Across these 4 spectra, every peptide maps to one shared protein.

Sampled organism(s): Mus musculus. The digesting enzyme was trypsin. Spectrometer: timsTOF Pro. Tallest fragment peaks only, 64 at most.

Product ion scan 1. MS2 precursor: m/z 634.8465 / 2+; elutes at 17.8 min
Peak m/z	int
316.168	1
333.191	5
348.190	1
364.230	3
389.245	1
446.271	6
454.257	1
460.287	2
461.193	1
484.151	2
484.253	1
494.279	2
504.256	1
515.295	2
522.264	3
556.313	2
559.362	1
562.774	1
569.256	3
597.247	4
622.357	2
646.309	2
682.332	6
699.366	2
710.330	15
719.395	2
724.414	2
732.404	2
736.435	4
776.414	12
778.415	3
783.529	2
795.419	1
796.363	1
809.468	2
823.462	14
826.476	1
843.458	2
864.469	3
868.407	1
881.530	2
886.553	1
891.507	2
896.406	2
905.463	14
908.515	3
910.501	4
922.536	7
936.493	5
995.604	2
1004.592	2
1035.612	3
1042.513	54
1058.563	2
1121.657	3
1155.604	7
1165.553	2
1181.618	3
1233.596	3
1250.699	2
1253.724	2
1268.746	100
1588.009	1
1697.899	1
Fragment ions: 316.168 (y2-NH3), 333.191 (y2), 364.230 (b3), 446.271 (y3), 559.362 (y4), 682.332 (a6), 710.330 (b6), 719.395 (y5), 776.414 (y6), 905.463 (y7), 936.493 (b8), 1042.513 (y8), 1155.604 (y9)
Putative peptide: LIHEGC(cam)LLWK (confidence 99%)

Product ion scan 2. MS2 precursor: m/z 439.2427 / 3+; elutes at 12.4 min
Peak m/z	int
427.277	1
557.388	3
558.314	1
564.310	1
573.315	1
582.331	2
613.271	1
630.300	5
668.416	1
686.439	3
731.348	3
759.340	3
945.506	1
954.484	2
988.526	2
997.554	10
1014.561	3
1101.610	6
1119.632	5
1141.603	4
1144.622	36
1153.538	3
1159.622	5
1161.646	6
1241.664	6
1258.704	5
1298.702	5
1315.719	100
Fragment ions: 427.277 (y3-NH3), 557.388 (y4), 613.271 (b6-NH3), 630.300 (b6), 668.416 (y5-H2O), 686.439 (y5), 731.348 (a7), 759.340 (b7), 997.554 (y8-NH3), 1014.561 (y8), 1141.603 (b10), 1144.622 (y9-NH3), 1161.646 (y9), 1241.664 (y10-NH3), 1258.704 (y10), 1315.719 (precursor)
Putative peptide: GPFGRDELLRR (confidence 99%)

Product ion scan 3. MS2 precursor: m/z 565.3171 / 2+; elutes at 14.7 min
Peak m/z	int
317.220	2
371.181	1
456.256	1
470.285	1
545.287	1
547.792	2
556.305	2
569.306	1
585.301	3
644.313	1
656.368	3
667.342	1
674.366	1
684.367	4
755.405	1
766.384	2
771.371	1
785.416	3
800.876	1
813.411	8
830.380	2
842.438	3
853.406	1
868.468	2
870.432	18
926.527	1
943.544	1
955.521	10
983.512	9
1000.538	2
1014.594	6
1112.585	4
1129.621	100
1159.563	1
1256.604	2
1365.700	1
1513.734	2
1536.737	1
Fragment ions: 317.220 (y3), 456.256 (b4), 556.305 (precursor-H2O++), 585.301 (b5), 656.368 (y6-H2O), 667.342 (b6-NH3), 674.366 (y6), 684.367 (b6), 785.416 (a7), 813.411 (b7), 842.438 (a8), 853.406 (b8-NH3), 870.432 (b8), 926.527 (y8-NH3), 943.544 (y8), 955.521 (a9), 983.512 (b9), 1014.594 (y9), 1129.621 (precursor)
Putative peptide: DALREVEGLK (confidence 99%)

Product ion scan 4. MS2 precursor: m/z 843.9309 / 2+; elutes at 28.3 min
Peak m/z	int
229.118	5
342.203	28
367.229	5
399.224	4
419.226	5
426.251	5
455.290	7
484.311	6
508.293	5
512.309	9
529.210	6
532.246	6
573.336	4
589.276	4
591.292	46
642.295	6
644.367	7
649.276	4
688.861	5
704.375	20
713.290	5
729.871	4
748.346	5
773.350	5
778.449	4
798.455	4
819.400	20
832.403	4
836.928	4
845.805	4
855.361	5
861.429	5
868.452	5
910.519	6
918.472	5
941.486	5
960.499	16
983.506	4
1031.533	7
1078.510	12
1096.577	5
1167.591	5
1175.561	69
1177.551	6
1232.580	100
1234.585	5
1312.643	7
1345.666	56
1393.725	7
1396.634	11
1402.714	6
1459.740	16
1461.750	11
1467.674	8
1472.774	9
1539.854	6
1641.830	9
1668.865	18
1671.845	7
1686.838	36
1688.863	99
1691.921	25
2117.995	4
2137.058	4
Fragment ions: 229.118 (b2), 342.203 (b3), 455.290 (b4), 484.311 (a5), 512.309 (b5), 591.292 (y5), 704.375 (y6), 729.871 (y13++), 819.400 (y7), 868.452 (b8), 918.472 (y8), 983.506 (b9), 1078.510 (y9), 1096.577 (b10), 1175.561 (y10), 1232.580 (y11), 1345.666 (y12)
Putative peptide: DLLLGPC(cam)VDLPMTSR (confidence 99%)

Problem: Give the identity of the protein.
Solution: Rho guanine nucleotide exchange factor 2 (Arhgef2, Q60875).

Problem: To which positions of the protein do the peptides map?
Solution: GPFGRDELLRR (462-472), LIHEGCLLWK (474-483), DALREVEGLK (658-667), DLLLGPCVDLPMTSR (668-682).

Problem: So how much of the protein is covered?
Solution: Residue count: 46 covered of 985 total (5%).